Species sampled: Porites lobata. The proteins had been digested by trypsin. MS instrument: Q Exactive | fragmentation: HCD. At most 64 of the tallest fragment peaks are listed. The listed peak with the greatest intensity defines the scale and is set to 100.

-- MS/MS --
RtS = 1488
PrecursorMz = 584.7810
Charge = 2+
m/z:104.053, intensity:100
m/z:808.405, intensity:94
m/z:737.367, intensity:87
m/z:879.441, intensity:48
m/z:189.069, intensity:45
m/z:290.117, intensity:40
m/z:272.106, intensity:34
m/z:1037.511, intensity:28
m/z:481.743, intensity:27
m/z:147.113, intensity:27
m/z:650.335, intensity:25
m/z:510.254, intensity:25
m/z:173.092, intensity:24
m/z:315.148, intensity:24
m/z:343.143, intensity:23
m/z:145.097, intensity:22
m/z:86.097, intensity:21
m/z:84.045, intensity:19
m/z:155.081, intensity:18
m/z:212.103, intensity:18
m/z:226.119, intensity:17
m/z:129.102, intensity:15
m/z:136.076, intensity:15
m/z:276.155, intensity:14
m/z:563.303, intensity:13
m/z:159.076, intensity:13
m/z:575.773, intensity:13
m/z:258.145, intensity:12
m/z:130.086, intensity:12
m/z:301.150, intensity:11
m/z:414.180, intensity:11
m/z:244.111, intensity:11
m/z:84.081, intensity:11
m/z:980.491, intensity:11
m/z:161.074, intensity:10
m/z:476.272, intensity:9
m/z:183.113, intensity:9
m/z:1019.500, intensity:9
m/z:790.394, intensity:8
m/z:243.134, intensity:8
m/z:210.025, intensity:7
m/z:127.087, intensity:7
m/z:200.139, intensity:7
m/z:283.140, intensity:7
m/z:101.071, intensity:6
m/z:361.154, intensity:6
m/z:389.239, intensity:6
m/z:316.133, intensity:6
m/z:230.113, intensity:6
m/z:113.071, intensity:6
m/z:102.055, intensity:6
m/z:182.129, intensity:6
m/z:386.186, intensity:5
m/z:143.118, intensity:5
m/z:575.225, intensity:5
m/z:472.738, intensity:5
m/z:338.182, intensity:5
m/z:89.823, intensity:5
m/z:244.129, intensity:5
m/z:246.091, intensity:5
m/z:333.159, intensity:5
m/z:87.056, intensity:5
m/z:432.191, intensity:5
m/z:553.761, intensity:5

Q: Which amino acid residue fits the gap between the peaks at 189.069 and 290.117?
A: Between the peaks lies a gap of 101.048, matching threonine (T), for which the residue mass is 101.048.

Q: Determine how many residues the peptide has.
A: Residues: 12.

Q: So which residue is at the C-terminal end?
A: Lysine [K].

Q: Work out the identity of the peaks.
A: 147.113: y1, 276.155: y2, 389.239: y3, 476.272: y4, 563.303: y5, 650.335: y6, 737.367: y7, 808.405: y8, 879.441: y9, 980.491: y10, 1037.511: y11, 189.069: b2, 290.117: b3, 361.154: b4, 432.191: b5, 129.102: y1-H2O, 130.086: y1-NH3, 258.145: y2-H2O, 790.394: y8-H2O, 481.743: y10-H2O^2, 1019.500: y11-H2O, 510.254: y11-H2O^2, 272.106: b3-H2O, 343.143: b4-H2O, 414.180: b5-H2O, 161.074: a2, 333.159: a4, 575.773: precursor-H2O^2, 145.097: int. TA-CO, 155.081: int. TA-H2O, 159.076: int. GT, 173.092: int. TA, 212.103: int. GTA-H2O, 226.119: int. TAA-H2O, 230.113: int. GTA, 243.134: int. LE, 244.129: int. TAA, 301.150: int. GTAA, 84.045: immonium E-H2O, 84.081: immonium K-NH3, 86.097: immonium L/I, 102.055: immonium E, 104.053: immonium M

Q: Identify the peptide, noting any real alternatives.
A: MGTAASSSSLEK
Reliability: 0.99
Alternative assignments: nothing close

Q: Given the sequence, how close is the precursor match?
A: Calculation gives m/z 584.7794, hence an error of +2.8 ppm.

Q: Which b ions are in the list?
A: b2, b3, b4 and b5.

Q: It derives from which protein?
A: Beta-actin (PLOB_00043552, A0ABN8PJ18), residues 228 to 239.

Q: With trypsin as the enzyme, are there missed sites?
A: No.